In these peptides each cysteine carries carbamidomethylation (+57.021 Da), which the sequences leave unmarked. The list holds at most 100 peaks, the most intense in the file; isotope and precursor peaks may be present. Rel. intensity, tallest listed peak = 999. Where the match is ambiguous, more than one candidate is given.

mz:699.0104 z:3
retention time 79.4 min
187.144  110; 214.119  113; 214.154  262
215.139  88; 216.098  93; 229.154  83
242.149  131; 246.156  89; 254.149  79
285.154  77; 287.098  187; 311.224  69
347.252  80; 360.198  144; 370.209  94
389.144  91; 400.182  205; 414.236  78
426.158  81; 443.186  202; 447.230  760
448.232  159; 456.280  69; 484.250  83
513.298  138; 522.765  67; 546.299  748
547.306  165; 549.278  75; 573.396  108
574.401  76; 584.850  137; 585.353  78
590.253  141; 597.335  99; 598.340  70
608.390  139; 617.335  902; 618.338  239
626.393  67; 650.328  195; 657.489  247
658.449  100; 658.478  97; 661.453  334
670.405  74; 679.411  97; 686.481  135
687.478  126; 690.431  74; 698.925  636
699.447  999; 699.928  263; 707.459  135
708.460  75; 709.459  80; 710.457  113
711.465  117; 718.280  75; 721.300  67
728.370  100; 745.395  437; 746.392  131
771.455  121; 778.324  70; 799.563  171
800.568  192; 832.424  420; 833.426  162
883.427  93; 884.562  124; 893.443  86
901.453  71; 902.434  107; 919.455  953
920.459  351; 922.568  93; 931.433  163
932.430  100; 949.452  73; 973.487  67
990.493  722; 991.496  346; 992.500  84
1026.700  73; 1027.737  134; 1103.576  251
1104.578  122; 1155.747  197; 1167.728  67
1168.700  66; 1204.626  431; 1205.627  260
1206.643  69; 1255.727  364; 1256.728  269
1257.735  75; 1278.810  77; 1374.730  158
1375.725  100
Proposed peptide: [Carbamyl]-LGNDFMGITLASSQAVSNAR
Posterior probability: 0.99
Modified residues: carbamylation on the N-terminus
Chemical formula: C87H143N27O31S
Theoretical neutral mass: 2094.0164 Da
Mass error: -3.4 ppm
Intensity explained: 51%
Bond coverage: 16 of 19
Fragment assignments: 187.144 = internal-IT-CO; 214.119 = b2; 215.139 = internal-IT; 216.098 = internal-SQ; 246.156 = y2; 287.098 = internal-GND; 360.198 = y3; 426.158 = b4-NH3; 443.186 = b4; 447.230 = y4; 448.232 = y4 iso1; 546.299 = y5; 547.306 = y5 iso1; 590.253 = b5; 617.335 = y6; 618.338 = y6 iso1; 721.300 = b6; 728.370 = y7-NH3; 745.395 = y7; 746.392 = y7 iso1; 778.324 = b7; 832.424 = y8; 833.426 = y8 iso1; 901.453 = y9-H2O; 902.434 = y9-NH3; 919.455 = y9; 920.459 = y9 iso1; 990.493 = y10; 991.496 = y10 iso1; 992.500 = y10 iso2; 1103.576 = y11; 1104.578 = y11 iso1; 1204.626 = y12; 1205.627 = y12 iso1; 1374.730 = y14; 1375.725 = y14 iso1

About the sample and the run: The sample was obtained from Homo sapiens. Enzymatic digestion was performed using trypsin. Dissociation method: HCD.